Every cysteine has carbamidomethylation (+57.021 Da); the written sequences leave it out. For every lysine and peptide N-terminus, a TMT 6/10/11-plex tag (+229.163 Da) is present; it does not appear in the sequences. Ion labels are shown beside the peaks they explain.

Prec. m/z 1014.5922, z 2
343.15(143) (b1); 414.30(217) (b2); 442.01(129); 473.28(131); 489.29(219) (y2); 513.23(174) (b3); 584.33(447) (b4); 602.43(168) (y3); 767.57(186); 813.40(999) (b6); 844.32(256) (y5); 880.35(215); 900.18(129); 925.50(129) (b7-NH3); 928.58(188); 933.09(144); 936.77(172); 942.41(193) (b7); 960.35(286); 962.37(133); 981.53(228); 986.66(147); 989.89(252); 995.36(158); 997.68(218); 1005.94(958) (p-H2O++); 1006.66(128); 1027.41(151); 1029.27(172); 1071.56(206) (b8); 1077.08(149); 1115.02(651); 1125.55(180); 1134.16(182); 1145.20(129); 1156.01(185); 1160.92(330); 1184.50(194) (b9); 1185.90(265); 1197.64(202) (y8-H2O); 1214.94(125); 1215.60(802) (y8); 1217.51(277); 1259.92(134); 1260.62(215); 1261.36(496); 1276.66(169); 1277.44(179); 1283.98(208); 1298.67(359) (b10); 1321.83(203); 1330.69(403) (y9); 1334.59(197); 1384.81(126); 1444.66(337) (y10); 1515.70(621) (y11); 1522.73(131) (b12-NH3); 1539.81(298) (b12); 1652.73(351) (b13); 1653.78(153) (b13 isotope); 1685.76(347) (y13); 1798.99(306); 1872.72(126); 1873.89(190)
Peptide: LAVANDEELNQLLK, firm
Chemical formula: C84[13C]8H156N20[15N]2O28 | Cleavages seen: 13 of 13 | Termini: one end was not made by the enzyme | Order not fixed by the main ion series: none

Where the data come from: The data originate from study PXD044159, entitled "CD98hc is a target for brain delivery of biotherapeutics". The specimen is from Homo sapiens. Proteolytic enzyme: trypsin. Precursors were fragmented using CID; instrument: Orbitrap Fusion. Fragment tolerance: 0.5 m/z.